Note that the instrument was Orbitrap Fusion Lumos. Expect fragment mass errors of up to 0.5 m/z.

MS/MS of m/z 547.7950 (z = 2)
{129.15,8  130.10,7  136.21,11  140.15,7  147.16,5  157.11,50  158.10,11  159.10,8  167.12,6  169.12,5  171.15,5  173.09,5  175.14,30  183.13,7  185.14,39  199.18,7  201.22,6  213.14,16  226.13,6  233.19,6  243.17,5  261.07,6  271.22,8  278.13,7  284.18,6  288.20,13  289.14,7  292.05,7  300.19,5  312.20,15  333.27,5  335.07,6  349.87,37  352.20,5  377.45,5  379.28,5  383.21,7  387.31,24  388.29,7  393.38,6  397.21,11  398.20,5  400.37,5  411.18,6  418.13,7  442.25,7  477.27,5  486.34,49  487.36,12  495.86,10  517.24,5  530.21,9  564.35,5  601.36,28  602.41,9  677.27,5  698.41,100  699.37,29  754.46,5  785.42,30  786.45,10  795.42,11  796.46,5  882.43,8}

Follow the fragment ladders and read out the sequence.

Since the precursor at m/z 547.7950 has charge 2+, its neutral mass is 1093.575 Da.

y fragments, read from the C-terminus, starting with one water and one proton (19.018):
y1 175.14: +156.12 = R
y2 288.20: +113.06 = L/I
y3 387.31: +99.11 = V
y4 486.34: +99.03 = V
y5 601.36: +115.02 = D
y6 698.41: +97.05 = P
y7 785.42: +87.01 = S
y8 882.43: +97.01 = P
Step from the last y ion to MH+: 212.15 = maybe D + P, or L/I + V; order not shown

b series (read from the N-terminus; start 1.007, a proton):
b2 213.14: +212.13 = maybe D + P, or L/I + V; order not shown
b4 397.21: +184.07 = maybe A + L/I, or P + S; order not shown

So far the sequence reads <212.13>PSPDVVLR, with masses in place of the unread parts. Mass does not tell L from I, so L stands for either.

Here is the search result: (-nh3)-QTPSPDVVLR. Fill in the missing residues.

The gap of 212.13 is (-nh3)-QT, calculated 212.080.
Its calculated mass is 1093.577 Da, and the precursor gives 1093.575.

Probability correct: 99%
Fragment assignments: 698.41: y6; 157.11: y1-H2O; 486.34: y4; 185.14: a2; 349.87: y6++; 785.42: y7; 175.14: y1; 699.37: y6 13C; 601.36: y5; 387.31: y3; 213.14: b2; 288.20: y2; 487.36: y4 13C; 397.21: b4; 786.45: y7 13C; 602.41: y5 13C; 882.43: y8; 271.22: y2-NH3; 388.29: y3 13C; 292.05: b3-H2O; 477.27: b5-NH3; 379.28: b4-H2O